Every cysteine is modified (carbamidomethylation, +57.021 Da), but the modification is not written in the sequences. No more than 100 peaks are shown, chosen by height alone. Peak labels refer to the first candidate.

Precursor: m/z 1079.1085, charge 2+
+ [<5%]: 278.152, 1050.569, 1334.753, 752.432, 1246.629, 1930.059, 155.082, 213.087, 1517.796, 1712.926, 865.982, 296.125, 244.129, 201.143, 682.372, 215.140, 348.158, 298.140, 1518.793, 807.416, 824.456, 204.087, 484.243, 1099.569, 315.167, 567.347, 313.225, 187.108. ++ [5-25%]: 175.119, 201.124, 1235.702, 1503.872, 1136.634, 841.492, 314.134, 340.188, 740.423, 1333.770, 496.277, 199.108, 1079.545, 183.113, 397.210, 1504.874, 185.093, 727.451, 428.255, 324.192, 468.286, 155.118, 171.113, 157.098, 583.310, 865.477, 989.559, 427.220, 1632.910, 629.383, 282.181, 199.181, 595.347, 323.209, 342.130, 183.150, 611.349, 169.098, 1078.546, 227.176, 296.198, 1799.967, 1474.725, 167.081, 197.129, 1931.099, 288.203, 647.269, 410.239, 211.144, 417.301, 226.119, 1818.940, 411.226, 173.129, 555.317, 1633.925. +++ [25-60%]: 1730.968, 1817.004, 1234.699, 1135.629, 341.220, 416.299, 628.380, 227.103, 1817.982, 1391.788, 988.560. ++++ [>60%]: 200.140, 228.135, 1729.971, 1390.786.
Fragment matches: 200.140 is a2, 228.135 is b2, 1729.971 is y15, 1390.786 is y12, 1730.968 is y15 13C, 1817.004 is y16, 1234.699 is y10, 1135.629 is y9, 341.220 is b3, 416.299 is y3, 628.380 is y5, 227.103 is int(PE), 1391.788 is y12 13C, 988.560 is y8, 175.119 is y1, 201.124 is int(IS), 1235.702 is y10 13C, 1503.872 is y13, 1136.634 is y9 13C, 841.492 is y7, 314.134 is int(SPE), 340.188 is int(PEL), 1333.770 is y11, 496.277 is int(PELGV), 199.108 is int(PE-CO), 183.113 is int(IS-H2O), 397.210 is int(PELG), 1504.874 is y13 13C, 185.093 is int(SP), 727.451 is y6, 428.255 is b4, 324.192 is b3-NH3, 171.113 is int(LG), 157.098 is int(GV), 989.559 is y8 13C, 427.220 is int(ISPE), 1632.910 is y14, 629.383 is y5 13C, 199.181 is int(LI-CO), 595.347 is int(PELGVV), 323.209 is b3-H2O, 611.349 is y5-NH3, 227.176 is int(LI), 1799.967 is y16-NH3, 167.081 is int(SP-H2O), 197.129 is int(VP), 288.203 is y2, 410.239 is b4-H2O, 417.301 is y3 13C, 411.226 is b4-NH3, 173.129 is int(IS-CO), 1633.925 is y14 13C, 213.087 is int(PD), 1712.926 is y15-NH3, 296.125 is int(SPE-H2O), 244.129 is int(DK), 201.143 is a2 13C, 824.456 is b8, 313.225 is a3
Potential peptides:
- NLISPELGVVFFNVPDKLR	confident, 99%
Modifications: none | Precursor mass error: +1.4 ppm | Matched intensity: 83% | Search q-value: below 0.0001 | Protein match: Microtubule associated protein 1A (MAP1A, A0ABI7Z5R3) | Protein positions: 364-382 | Species: Felis catus

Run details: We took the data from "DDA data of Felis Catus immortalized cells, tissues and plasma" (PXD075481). Sample from Felis catus. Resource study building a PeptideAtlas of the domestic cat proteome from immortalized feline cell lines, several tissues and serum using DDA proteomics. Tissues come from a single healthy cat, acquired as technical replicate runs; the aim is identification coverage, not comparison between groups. Sample details: material: brain tissue; health: healthy. Digestion of the proteins employed trypsin. Run on Q Exactive HF, fragmented with HCD.